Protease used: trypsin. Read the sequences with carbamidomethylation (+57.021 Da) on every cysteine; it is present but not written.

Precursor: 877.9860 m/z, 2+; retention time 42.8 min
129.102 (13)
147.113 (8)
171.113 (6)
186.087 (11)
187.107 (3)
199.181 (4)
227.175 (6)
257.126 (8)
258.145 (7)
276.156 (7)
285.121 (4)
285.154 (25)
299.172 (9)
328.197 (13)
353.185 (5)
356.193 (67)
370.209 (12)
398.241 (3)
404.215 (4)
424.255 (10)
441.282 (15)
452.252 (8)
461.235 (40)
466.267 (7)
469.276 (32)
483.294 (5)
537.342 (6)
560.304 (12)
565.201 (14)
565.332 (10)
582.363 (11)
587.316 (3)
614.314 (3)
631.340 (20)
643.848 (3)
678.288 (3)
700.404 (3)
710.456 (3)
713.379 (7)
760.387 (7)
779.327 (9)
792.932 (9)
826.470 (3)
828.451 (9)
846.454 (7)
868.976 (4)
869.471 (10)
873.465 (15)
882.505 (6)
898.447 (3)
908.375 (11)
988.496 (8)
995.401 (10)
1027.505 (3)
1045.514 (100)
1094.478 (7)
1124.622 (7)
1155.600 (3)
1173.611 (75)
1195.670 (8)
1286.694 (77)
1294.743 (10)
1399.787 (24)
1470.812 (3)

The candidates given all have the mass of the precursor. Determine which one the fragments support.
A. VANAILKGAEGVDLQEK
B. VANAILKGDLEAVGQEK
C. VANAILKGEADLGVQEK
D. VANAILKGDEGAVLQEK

B

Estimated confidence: confident
Fragment matches: 147.113 (y1), 276.156 (y2), 404.215 (y3), 461.235 (y4), 560.304 (y5), 631.340 (y6), 760.387 (y7), 873.465 (y8), 988.496 (y9), 1045.514 (y10), 1173.611 (y11), 587.316 (y11²⁺), 1286.694 (y12), 643.848 (y12²⁺), 1399.787 (y13), 1470.812 (y14), 792.932 (y15²⁺), 828.451 (y16²⁺), 171.113 (b2), 285.154 (b3), 356.193 (b4), 469.276 (b5), 582.363 (b6), 710.456 (b7), 882.505 (b9), 1124.622 (b11), 1195.670 (b12), 1294.743 (b13), 129.102 (y1-H2O), 258.145 (y2-H2O), 614.314 (y6-NH3), 1027.505 (y10-H2O), 1155.600 (y11-H2O), 452.252 (b5-NH3), 565.332 (b6-NH3), 328.197 (a4), 441.282 (a5), 868.976 (precursor-H2O²⁺), 869.471 (precursor-NH3²⁺), 186.087 (internal AN), 199.181 (internal IL-CO), 227.175 (internal IL), 257.126 (internal ANA), 299.172 (internal NAI), 370.209 (internal ANAI)